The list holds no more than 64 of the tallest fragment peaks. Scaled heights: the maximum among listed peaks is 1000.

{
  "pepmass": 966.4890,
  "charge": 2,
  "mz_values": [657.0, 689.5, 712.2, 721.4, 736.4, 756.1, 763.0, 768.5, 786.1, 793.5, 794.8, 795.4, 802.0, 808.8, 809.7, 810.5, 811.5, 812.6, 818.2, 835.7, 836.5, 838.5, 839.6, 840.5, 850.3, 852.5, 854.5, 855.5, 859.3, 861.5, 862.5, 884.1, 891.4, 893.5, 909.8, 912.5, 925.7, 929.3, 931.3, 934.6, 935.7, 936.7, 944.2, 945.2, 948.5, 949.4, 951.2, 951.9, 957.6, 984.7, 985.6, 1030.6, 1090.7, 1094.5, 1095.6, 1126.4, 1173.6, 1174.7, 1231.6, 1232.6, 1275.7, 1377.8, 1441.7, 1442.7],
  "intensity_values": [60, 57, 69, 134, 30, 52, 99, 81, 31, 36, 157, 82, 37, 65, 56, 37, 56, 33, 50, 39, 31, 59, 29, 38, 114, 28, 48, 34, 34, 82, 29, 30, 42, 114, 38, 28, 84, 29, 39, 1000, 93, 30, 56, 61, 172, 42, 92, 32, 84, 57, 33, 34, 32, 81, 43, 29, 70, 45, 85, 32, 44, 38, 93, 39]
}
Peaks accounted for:
721.4 → y12^2+
768.5 → b13^2+
794.8 → y13^2+
838.5 → b7
839.6 → b7 isotope
852.5 → y7-H2O
893.5 → b15^2+
1094.5 → y9
1095.6 → y9 isotope
1231.6 → y10
1232.6 → y10 isotope
1275.7 → b11
1441.7 → y12
1442.7 → y12 isotope
Sequences that fit: {"TLEFPIHHSNVM[+15.9949]LYSK": "high"}
Modifications: oxidation on M12 | Molecular formula: C88H134N22O25S | Calculated monoisotopic mass: 1930.9611 Da | Precursor error: +1.2 ppm | Share of listed intensity explained: 22% | Backbone bonds with an ion: 7 of 15 | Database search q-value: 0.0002 | Protein match: KOW domain-containing protein (CHLRE_16g652550v5, A8J9D9) | Protein's organism: Chlamydomonas reinhardtii | Residues the ladder does not order: T1-E3, P5-I6, H8-V11, M12-L13, Y14-S15

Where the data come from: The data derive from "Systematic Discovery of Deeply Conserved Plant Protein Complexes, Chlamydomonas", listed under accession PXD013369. In terms of species, the sample is from Chlamydomonas reinhardtii. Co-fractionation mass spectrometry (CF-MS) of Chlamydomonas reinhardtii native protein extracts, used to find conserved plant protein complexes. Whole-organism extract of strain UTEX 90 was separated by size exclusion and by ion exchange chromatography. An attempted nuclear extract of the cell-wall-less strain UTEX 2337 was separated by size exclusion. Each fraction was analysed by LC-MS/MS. Native lysis (liquid N2 grinding, freeze-thaw, NP40 buffer, sonication) or CelLytic PN nuclear extraction; SEC (BioSep-SEC-s4000) or mixed-bed ion exchange (PolyWAX-PolyWAX-PolyCAT); trypsin digestion (SP3 or in solution); C18 desalting; 75 min topspeed CID LC-MS/MS on Orbitrap Fusion or Fusion Lumos. Experimental condition: run type: fraction series; strain: UTEX 2337 (cell wall-less); material: whole cells; extract: nuclear extract (CelLytic PN kit); method: size exclusion fractionation (BioSep-SEC-s4000), Orbitrap Fusion; fraction: 14. Proteins were subjected to digestion with trypsin. Expect fragment mass errors of up to 0.5 m/z.